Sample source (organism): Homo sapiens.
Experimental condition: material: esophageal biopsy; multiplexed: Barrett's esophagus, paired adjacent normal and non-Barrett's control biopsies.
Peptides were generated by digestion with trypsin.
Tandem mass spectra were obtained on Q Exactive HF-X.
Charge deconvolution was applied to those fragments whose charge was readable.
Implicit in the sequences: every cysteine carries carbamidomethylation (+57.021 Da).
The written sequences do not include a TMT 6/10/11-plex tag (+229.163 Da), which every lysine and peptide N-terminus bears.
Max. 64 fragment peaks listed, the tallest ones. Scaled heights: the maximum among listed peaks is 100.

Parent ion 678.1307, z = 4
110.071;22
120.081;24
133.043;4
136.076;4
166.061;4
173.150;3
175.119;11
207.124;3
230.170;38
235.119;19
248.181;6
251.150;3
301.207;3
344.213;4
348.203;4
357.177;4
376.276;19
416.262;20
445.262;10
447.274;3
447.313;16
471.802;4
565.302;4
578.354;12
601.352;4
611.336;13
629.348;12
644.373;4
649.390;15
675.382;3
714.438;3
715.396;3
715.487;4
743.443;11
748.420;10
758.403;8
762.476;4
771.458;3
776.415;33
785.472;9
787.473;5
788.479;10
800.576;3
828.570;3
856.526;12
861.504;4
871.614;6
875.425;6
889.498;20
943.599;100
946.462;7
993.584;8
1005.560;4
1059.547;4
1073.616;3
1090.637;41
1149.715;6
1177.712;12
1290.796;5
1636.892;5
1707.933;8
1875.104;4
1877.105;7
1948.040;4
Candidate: NTPSFLIACNKQDIAMAK
Certainty: firm, 99%
Other contenders: none in contention
Modifications: only the fixed ones
Formula: C111[13C]12H204N27[15N]3O33S2
Error: -0.9 ppm
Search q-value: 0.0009
Protein match: Signal recognition particle receptor subunit beta (SRPRB, Q9Y5M8)
Residues: 171-188
Taxon: Homo sapiens
Precursor neutral mass: 2708.494 Da
Residues the ladder does not order: P3-S4, C9-K11, Q12-D13
Peak labels:
ion	m/z
imm. F	120.081
imm. C(cam)	133.043
tag ion	230.170
b1	344.213
int QDI	357.177
y1	376.276
b2	445.262
y2	447.313
y3	578.354
a4	601.352
b4-H2O	611.336
b4	629.348
y4	649.390
int KQDI	714.438
int NKQD	715.396
a5	748.420
b5-H2O	758.403
y5	762.476
b5	776.415
a6	861.504
b6	889.498
y7	1005.560
b8	1073.616
y10	1636.892
y11	1707.933
b13	1948.040